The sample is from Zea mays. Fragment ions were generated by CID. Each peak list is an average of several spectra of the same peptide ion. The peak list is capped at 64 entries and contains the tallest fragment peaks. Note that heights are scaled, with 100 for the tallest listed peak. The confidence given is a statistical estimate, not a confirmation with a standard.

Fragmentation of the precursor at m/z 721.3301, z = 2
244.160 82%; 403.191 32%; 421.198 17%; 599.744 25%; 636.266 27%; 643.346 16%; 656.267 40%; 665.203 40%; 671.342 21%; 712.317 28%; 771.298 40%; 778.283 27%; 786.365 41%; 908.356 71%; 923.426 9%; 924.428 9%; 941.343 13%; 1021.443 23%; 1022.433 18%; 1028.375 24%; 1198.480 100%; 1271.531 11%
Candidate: GLSYLHDHC[Carbamidomethyl]DPK
Assignment confidence: near certain
PTMs: carbamidomethylation on C9; Share of listed intensity explained: 85%; Cleavages seen: 7 of 11
Assigned peaks: 244.160: y2, 656.267: y5, 771.298: y6, 908.356: y7, 1021.443: y8, 1271.531: y10, 636.266: y10++, 421.198: b4, 671.342: b6, 786.365: b7, 923.426: b8, 1198.480: b10, 599.744: b10++, 403.191: b4-H2O, 643.346: a6, 712.317: parent-H2O++, 924.428: b8 iso1, 1022.433: y8 iso1